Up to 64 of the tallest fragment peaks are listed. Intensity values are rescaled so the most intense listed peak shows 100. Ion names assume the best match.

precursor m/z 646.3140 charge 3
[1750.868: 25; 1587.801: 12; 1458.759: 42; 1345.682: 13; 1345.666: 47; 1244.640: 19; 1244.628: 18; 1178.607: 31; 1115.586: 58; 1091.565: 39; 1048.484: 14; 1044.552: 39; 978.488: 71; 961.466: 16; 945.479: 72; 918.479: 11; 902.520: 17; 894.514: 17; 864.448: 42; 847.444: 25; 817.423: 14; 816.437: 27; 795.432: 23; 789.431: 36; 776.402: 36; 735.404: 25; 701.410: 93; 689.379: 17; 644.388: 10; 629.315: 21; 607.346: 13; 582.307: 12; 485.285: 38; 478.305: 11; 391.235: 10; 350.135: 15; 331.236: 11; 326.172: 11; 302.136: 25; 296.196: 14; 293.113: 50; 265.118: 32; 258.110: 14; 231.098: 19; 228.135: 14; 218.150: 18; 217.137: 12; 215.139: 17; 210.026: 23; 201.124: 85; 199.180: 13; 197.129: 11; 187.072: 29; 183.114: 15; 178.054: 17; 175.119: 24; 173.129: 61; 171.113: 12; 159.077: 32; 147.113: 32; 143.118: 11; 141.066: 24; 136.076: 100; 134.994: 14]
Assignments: {"y1": 147.113, "y3": 391.235, "y5": 644.388, "y6": 701.410, "y7": 816.437, "y8": 945.479, "y9": 1044.552, "y10": 1115.586, "y11": 1244.628, "y12": 1345.682, "y13": 1458.759, "y14": 1587.801, "y15": 1750.868, "b2": 187.072, "b3": 350.135, "a2": 159.077, "internal TEA": 302.136, "immonium Y": 136.076}
Proposed sequence: GEYELTEAVEDGPRPFK (firm)
Mods: none
Molecular formula: C86H129N21O30
Monoisotopic mass: 1935.9214 Da
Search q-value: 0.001
From protein: Large ribosomal subunit protein uL18 (RPL5, P26321)
Measured neutral mass: 1935.920 Da
Specificity: one end was not made by the enzyme
Order taken from the database: G1-E2, P13-R14, P15-F16

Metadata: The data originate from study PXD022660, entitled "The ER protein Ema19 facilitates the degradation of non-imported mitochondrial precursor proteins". The study covers Chlamydomonas reinhardtii and Saccharomyces cerevisiae. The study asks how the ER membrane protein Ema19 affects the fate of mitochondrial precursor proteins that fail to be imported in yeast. Sample details: material: cell lysate; medium: full medium with 2% glucose; extract: GFP-Trap co-immunoprecipitation, on-bead tryptic digest. Cleavage enzyme: trypsin. The spectra were recorded on Q Exactive HF. Peaks come from MaxQuant's processed lists, in which most multiply charged fragments are given as 1+.